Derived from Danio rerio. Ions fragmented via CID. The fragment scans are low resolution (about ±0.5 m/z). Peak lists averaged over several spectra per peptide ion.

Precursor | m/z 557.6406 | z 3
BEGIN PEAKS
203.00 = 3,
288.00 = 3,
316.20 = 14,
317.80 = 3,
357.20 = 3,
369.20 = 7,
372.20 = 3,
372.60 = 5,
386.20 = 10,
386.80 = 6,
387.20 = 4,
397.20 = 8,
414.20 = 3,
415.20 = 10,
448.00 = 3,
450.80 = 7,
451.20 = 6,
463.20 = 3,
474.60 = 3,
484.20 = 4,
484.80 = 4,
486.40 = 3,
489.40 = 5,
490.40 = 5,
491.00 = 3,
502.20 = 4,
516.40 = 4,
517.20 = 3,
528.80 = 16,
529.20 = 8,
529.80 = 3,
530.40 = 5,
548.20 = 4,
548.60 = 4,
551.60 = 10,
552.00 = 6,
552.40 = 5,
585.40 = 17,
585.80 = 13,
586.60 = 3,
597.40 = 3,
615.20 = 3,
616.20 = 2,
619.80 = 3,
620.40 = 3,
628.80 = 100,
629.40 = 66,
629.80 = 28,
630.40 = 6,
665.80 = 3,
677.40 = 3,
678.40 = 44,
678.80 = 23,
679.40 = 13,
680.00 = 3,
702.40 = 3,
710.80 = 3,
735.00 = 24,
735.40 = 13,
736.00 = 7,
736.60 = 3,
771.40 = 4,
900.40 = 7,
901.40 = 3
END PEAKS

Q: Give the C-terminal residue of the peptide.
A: Arginine (R)

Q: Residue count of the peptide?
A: It contains 15 residues.

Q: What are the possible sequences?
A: SDLVSLRPEADSLLR
Chance of being right: 0.99

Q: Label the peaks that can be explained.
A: 203.00 -> b2, 316.20 -> b3, 386.20 -> b7²⁺, 397.20 -> b4-H2O, 415.20 -> b4, 450.80 -> y8²⁺, 502.20 -> b5, 529.20 -> y9²⁺, 551.60 -> precursor-H2O³⁺, 585.80 -> y10²⁺, 615.20 -> b6, 628.80 -> y11²⁺, 678.40 -> y12²⁺, 735.00 -> y13²⁺, 771.40 -> b7, 900.40 -> y8, 901.40 -> y8+i

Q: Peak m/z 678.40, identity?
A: At m/z 678.40 the ion is y12²⁺, which denotes the last 12 residues (VSLRPEADSLLR), charge 2+.